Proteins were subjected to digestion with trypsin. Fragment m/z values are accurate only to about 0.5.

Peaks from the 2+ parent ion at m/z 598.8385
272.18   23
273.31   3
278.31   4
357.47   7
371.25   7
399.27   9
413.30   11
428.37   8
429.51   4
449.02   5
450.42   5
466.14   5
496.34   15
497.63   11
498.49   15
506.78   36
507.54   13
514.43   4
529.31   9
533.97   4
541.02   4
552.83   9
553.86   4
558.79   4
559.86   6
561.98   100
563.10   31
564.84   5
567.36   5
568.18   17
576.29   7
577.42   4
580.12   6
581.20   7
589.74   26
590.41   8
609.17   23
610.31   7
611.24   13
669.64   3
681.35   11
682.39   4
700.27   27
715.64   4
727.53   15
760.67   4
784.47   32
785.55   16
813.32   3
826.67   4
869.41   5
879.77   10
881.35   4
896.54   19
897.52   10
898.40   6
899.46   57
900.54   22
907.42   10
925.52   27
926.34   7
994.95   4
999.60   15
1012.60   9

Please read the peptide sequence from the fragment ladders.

Precursor (2+) at m/z 598.8385: neutral mass 1195.662 Da.

y series read C-terminus first; origin at water plus a proton (19.018):
y2 272.18: +253.16 = a gap that fits P + R (order open)
y3 371.25: +99.07 = V
y4 428.37: +57.12 = G
y5 529.31: +100.94 = T
y7 727.53: +198.22 = a gap that fits P + T, or V + V (order open)
y8 784.47: +56.94 = G
y9 899.46: +114.99 = D
y10 1012.60: +113.14 = L/I
The gap from the last y ion to the whole peptide (MH+) is 184.07, which corresponds to a gap that fits A + L/I, or P + S (order open)

b ions in order from the N-terminus, measured from a proton (1.007):
b 413.30: +412.29 = residues not identified by this step
b 567.36: +154.06 = a gap that fits G + P (order open)
b 925.52: +358.16 = residues not identified by this step
Subtracting water and the last b ion from MH+: 253.14 = a gap that fits P + R (order open)

Between the cleavages of b 567.36 and y 727.53, by the precursor mass: 97.21 = P
Between the cleavages of b 567.36 and y 529.31, by the precursor mass: 101.01 = T

Sequence with mass gaps: <gap 184.07>LDGPTTGV<gap 253.16>. L stands for leucine or isoleucine, which have the same mass.

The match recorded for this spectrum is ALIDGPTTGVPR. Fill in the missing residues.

184.07 Da is AL, whose residues add up to 184.121.
253.16 Da is PR, whose residues add up to 253.154.
Whole peptide: calculated 1195.656 Da, measured 1195.662.

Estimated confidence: 99%
Ion assignments: y2 = 272.18 | y3 = 371.25 | b4 = 413.30 | y4 = 428.37 | y9^2 = 450.42 | y10^2 = 506.78 | y5 = 529.31 | b6 = 567.36 | p-H2O^2 = 589.74 | y7 = 727.53 | y8 = 784.47 | y8 M+1 = 785.55 | y9 = 899.46 | y9 M+1 = 900.54 | b10-H2O = 907.42 | b10 = 925.52 | b10 M+1 = 926.34 | y10 = 1012.60